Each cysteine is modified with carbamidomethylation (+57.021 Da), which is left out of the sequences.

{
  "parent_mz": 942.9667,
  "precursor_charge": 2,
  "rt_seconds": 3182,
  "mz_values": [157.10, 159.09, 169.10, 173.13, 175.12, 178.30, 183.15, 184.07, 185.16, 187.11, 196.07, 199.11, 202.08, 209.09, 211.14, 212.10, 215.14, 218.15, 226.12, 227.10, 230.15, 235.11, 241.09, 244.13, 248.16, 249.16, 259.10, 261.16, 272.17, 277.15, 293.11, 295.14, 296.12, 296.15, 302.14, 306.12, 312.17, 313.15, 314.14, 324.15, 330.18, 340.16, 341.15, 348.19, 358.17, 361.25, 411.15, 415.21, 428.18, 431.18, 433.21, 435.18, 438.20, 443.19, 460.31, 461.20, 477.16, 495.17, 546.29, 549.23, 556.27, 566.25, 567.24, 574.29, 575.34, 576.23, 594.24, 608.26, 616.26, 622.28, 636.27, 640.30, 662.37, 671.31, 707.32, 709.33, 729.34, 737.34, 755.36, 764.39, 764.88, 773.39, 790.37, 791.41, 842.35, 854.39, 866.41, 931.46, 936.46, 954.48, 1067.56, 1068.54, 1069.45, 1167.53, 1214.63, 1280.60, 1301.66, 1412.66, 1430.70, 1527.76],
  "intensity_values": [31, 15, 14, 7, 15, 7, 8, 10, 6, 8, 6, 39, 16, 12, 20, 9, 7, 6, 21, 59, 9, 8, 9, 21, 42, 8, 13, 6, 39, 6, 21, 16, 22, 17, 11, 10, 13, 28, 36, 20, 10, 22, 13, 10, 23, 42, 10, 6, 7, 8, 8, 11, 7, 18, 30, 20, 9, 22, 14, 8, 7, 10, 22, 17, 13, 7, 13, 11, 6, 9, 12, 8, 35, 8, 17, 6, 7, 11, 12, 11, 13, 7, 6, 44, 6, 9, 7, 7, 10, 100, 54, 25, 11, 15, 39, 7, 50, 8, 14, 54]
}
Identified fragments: y2 +TK 248.16; y3 +L 361.25; y4 +V 460.31; y5 +D 575.34; y6 +S 662.37; y7 +E 791.41; y8 +Y 954.48; y9 +I 1067.56; y10 +F 1214.63; y11 +S 1301.66; y12 +E 1430.70; y13 +P 1527.76; y13++ 764.39; b2 +VG 157.10; b3 +S 244.13; b4 +N 358.17; b7 +PES 671.31; y2-H2O 230.15; y8-H2O 936.46; b3-H2O 226.12; b4-H2O 340.16; b4-NH3 341.15; b5-NH3 438.20; b6-NH3 567.24; a4 330.18; SN-H2O internal 184.07; PE-CO internal 199.11; SN internal 202.08; PE-H2O internal 209.09; NP internal 212.10; LT internal 215.14; PE internal 227.10; SF internal 235.11; GSN-H2O internal 241.09; IY-CO internal 249.16; GSN internal 259.10; FI internal 261.16; IY internal 277.15; YE internal 293.11; PES-H2O internal 296.12; SDV internal 302.14; PES internal 314.14; SFI internal 348.19; SNPE internal 428.18; ESDV internal 431.18; PESF internal 461.20; YESD internal 495.17; PESFI internal 574.29; y13++ isotope 764.88
Candidates, best first:
#1 VGSNPESFIYESDVLTK - very strong, 99%
Molecular formula: C84H129N19O30; Theoretical neutral mass: 1883.9153 Da; Intensity explained: 66%; Cleavages seen: 14 of 16; Order taken from the database: V1-G2, T16-K17

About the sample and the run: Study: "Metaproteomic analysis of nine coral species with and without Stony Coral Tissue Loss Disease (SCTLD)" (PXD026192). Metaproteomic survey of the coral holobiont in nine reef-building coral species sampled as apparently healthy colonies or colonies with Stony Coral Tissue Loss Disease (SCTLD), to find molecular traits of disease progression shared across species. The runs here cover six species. Sample details: organism: Dichocoenia stokesii; material: coral nubbin (tissue with skeleton). Proteolytic enzyme: trypsin. Source instrument: Orbitrap Fusion Lumos.